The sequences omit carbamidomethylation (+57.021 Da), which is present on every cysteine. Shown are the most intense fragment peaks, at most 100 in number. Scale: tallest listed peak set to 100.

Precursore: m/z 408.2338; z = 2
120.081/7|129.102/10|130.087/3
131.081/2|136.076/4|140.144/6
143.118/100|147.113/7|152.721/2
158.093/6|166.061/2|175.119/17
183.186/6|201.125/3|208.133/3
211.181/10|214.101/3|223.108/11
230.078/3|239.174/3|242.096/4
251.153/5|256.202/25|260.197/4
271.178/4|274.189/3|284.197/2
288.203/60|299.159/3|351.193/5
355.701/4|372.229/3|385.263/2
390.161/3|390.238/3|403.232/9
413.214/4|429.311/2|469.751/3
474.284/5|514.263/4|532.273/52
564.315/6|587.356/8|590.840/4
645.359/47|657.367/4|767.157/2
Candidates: {"LGIEDLR": "very low", "IGLEDLR": "very low", "LGLEDLR": "very low"}
I/L variants: identical fragment masses.
Neutral mass: 814.453 Da
Peak labels (first sequence):
m/z 175.119: y(1)
m/z 288.203: y(2)
m/z 403.232: y(3)
m/z 532.273: y(4)
m/z 645.359: y(5)
m/z 284.197: b(3)
m/z 158.093: y(1)-NH3
m/z 271.178: y(2)-NH3
m/z 514.263: y(4)-H2O
m/z 143.118: a(2)
m/z 256.202: a(3)

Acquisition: The digestion used trypsin. Fragment spectra were generated by HCD and measured on LTQ Orbitrap Elite.